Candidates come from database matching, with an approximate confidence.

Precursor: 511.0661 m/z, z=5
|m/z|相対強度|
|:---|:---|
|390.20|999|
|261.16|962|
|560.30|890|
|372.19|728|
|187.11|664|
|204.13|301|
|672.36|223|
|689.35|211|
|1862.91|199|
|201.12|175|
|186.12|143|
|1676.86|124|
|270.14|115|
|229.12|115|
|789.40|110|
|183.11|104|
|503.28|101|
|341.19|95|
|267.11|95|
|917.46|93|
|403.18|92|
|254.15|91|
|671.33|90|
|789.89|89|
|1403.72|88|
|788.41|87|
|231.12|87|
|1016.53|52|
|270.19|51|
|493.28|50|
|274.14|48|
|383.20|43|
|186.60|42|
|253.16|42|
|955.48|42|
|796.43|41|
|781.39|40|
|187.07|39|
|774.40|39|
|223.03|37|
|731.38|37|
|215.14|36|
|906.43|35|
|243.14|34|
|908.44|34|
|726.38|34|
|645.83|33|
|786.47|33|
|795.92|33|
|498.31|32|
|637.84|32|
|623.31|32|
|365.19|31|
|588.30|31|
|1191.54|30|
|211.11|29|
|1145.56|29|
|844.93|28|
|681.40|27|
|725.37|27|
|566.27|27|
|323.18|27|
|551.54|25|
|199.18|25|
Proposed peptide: SVSSLDLRPGEKHEVEVEGIEGGK (99%)
Modified residues: none; Chemical formula: C108H179N31O40; Calculated mass: 2550.2926 Da; Error: +0.6 ppm; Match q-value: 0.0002; Observed mass: 2550.294 Da; Residues whose order the peaks leave open: S1-V2, S4-H13, G23-K24
Marked peaks: y4 = 390.20 | y3 = 261.16 | y6 = 560.30 | y4-H2O = 372.19 | b2 = 187.11 | y2 = 204.13 | y7 = 689.35 | int SL = 201.12 | y2-H2O = 186.12 | int LD = 229.12 | int SL-H2O = 183.11 | y5 = 503.28 | int HE = 267.11 | y9 = 917.46 | int SSLD = 403.18 | y7-H2O = 671.33 | y15-H2O 2+ = 789.89 | y8 = 788.41 | y10 = 1016.53 | int LR = 270.19 | b3 = 274.14 | y4-H2O 2+ = 186.60 | int GE = 187.07 | y5-H2O 2+ = 243.14 | int LDLR = 498.31 | y11 = 1145.56

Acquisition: The sample material stems from Verticillium dahliae JR2. Mycelium grown 5 days in potato dextrose medium; protein extraction, GFP-Trap agarose pull-down, chloroform-methanol extraction, trypsin digest with RapiGest, StageTip cleanup; nanoLC-MS/MS on Q Exactive HF (HCD), MaxQuant/Perseus label-free analysis. The sample: strain: JR2; material: mycelium; medium: potato dextrose medium; time: 5 days growth; extract: GFP-Trap pull-down eluate. Protease: trypsin. The peptides were measured on Q Exactive HF. The peak lists were processed by MaxQuant, which moves fragments of known charge to their 1+ m/z.